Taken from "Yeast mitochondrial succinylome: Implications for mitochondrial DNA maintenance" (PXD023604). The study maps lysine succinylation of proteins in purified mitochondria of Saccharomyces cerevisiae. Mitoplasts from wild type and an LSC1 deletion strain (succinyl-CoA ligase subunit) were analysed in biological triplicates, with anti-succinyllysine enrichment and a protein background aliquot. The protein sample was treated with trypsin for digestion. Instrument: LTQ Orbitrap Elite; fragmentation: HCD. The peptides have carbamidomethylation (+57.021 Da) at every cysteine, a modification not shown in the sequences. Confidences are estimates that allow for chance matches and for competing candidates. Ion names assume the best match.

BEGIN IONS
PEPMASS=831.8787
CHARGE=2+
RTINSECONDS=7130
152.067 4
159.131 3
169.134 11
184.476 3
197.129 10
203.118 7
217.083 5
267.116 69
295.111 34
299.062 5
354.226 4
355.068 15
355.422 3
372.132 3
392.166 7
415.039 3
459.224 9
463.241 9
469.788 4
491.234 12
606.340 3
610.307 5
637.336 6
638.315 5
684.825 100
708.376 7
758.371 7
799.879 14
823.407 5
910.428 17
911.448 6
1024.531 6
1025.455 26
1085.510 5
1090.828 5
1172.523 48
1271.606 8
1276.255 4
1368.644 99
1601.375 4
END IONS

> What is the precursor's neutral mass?
The neutral mass is 1661.743 Da, from (m/z − 1.00728) × 2.

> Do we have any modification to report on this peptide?
Yes, the peptide is modified: oxidation on M1 and succinylation on K12.

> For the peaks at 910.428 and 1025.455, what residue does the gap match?
The gap equals 115.027 and corresponds to aspartate (D), which has a residue mass of 115.027.

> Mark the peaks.
PV-CO internal at 169.13, PV internal at 197.13, a2 at 267.12, b2 at 295.11, b3 at 392.17, PVFD internal at 459.22, a4 at 463.24, b4 at 491.23, y4 at 637.34, y11^2+ at 684.83, y5 at 708.38, y12^2+ at 758.37, parent-CH4SO^2+ at 799.88, y6 at 823.41, y7 at 910.43, y8 at 1025.46, y9 at 1172.52, y10 at 1271.61, y11 at 1368.64

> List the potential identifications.
M[Oxidation]FPVFDSDASFK[Succinyl]R - high, 99%

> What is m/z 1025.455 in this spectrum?
m/z 1025.455 = y8; the last 8 residues (DSDASFKR), charge 1+.

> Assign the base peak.
At m/z 684.825 the ion is y11^2+, which denotes the last 11 residues (PVFDSDASFKR), charge 2+.

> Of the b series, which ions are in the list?
b2, b3 and b4.

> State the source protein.
Small ribosomal subunit protein mS45 (MRPS35, P53292), residues 215 to 227.